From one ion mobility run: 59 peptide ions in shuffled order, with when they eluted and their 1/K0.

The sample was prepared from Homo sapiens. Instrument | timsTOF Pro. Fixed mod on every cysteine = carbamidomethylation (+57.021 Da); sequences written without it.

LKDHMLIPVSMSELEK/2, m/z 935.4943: 61.7 min, 1/K0 1.135
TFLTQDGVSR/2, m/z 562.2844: 38.8 min, 1/K0 0.879
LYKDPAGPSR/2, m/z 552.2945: 18.8 min, 1/K0 0.884
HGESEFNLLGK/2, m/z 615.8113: 43.5 min, 1/K0 0.929
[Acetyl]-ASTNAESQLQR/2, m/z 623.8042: 33.7 min, 1/K0 0.945
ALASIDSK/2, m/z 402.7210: 23.1 min, 1/K0 0.769
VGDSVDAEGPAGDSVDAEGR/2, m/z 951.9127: 38.1 min, 1/K0 1.090
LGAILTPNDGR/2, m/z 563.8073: 42.4 min, 1/K0 0.873
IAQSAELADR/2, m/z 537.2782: 25.7 min, 1/K0 0.840
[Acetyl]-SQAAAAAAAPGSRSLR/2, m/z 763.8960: 38.3 min, 1/K0 1.019
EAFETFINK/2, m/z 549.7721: 52.3 min, 1/K0 0.877
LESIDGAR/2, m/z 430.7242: 24.1 min, 1/K0 0.805
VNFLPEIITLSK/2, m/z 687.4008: 89.0 min, 1/K0 0.973
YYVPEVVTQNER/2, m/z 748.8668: 50.8 min, 1/K0 1.000
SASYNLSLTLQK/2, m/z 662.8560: 54.5 min, 1/K0 0.965
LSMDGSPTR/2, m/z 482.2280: 26.2 min, 1/K0 0.811
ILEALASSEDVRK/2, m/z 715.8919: 41.8 min, 1/K0 1.044
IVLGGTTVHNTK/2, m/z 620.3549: 25.5 min, 1/K0 0.985
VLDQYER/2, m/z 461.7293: 25.9 min, 1/K0 0.817
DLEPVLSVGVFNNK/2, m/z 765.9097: 79.9 min, 1/K0 1.027
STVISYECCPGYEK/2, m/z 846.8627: 42.4 min, 1/K0 1.059
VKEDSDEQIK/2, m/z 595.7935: 10.3 min, 1/K0 0.907
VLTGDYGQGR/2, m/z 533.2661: 25.9 min, 1/K0 0.872
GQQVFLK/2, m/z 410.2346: 29.0 min, 1/K0 0.778
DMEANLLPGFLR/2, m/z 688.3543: 89.2 min, 1/K0 0.972
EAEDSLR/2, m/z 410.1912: 13.2 min, 1/K0 0.770
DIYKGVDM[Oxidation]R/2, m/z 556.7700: 40.3 min, 1/K0 0.881
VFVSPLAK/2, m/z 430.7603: 43.8 min, 1/K0 0.789
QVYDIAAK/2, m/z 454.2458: 31.1 min, 1/K0 0.840
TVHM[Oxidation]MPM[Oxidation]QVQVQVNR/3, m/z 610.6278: 35.9 min, 1/K0 0.833
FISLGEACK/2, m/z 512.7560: 43.0 min, 1/K0 0.862
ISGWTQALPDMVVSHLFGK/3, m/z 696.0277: 99.4 min, 1/K0 0.952
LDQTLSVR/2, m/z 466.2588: 32.7 min, 1/K0 0.816
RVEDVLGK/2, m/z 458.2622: 23.1 min, 1/K0 0.839
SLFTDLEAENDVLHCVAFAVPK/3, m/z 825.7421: 99.0 min, 1/K0 0.945
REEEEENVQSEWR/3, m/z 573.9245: 30.2 min, 1/K0 0.799
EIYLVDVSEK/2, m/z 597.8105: 55.6 min, 1/K0 0.916
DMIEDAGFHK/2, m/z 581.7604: 39.5 min, 1/K0 0.901
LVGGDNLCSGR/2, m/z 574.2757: 29.4 min, 1/K0 0.885
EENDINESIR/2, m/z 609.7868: 29.3 min, 1/K0 0.930
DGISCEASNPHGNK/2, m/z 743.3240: 17.0 min, 1/K0 0.974
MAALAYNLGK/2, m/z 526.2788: 47.9 min, 1/K0 0.856
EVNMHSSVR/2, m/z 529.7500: 14.7 min, 1/K0 0.858
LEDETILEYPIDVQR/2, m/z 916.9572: 74.7 min, 1/K0 1.125
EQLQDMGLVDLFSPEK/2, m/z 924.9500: 91.1 min, 1/K0 1.121
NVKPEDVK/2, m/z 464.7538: 3.9 min, 1/K0 0.850
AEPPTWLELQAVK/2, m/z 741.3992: 70.3 min, 1/K0 1.023
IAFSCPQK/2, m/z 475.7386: 30.6 min, 1/K0 0.798
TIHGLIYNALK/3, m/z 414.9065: 49.6 min, 1/K0 0.763
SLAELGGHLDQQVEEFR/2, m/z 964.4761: 64.5 min, 1/K0 1.192
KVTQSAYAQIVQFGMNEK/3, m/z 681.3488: 60.2 min, 1/K0 0.956
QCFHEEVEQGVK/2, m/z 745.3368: 27.2 min, 1/K0 1.015
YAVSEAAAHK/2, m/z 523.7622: 17.4 min, 1/K0 0.878
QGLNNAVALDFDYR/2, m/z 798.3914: 67.4 min, 1/K0 1.049
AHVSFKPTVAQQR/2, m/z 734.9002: 24.1 min, 1/K0 1.020
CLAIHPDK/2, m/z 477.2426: 20.1 min, 1/K0 0.827
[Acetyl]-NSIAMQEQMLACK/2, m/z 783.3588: 58.2 min, 1/K0 1.040
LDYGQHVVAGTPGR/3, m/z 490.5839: 34.6 min, 1/K0 0.803
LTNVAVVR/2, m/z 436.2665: 31.4 min, 1/K0 0.792